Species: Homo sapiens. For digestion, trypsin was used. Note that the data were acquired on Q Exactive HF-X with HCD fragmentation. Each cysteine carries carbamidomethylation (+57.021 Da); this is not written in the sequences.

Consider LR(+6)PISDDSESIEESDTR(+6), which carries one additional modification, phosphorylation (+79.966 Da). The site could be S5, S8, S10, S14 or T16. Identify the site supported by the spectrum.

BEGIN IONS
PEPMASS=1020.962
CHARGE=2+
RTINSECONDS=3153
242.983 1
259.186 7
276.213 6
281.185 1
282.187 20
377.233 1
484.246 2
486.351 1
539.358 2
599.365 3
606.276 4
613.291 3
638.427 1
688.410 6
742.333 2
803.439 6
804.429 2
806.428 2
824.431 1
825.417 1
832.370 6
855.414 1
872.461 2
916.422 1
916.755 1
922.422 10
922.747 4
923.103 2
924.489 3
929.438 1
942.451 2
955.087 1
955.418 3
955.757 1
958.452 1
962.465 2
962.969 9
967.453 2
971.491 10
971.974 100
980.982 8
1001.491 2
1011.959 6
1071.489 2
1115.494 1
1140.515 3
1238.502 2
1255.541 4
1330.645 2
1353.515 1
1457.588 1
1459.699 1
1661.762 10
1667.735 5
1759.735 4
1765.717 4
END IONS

The observation of y8+ at 942.451 and y9+ at 1071.489 is consistent with S8 and inconsistent with S10. The ion evidence from b6+ at 688.410, b7+ at 803.439 and y10+ at 1238.502 matches a modified S8 and not a modification on S5. The assignment to S8 agrees with y4+ at 484.246, y5+ at 613.291 and y8+ at 942.451, while the assignment to S14 does not. Assigned site S8: LR(+6)PISDDS(ph)ESIEESDTR(+6).

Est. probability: 99%
Identified fragments:
- 259.186: b2-NH3+
- 276.213: b2+
- 282.187: y2+
- 484.246: y4+
- 486.351: b4+
- 613.291: y5+
- 688.410: b6+
- 742.333: y6+
- 803.439: b7+
- 855.414: y7+
- 872.461: b8-H3PO4+
- 942.451: y8+
- 955.418: y16-H2O++
- 971.974: parent-H3PO4++
- 1001.491: b9-H3PO4+
- 1011.959: parent-H2O++
- 1071.489: y9+
- 1140.515: y10-H3PO4+
- 1238.502: y10+
- 1255.541: y11-H3PO4+
- 1330.645: b12-H3PO4+
- 1353.515: y11+
- 1457.588: y13-H3PO4+
- 1459.699: b13-H3PO4+
- 1661.762: b15-H3PO4+
- 1667.735: y15-H3PO4+
- 1759.735: b15+
- 1765.717: y15+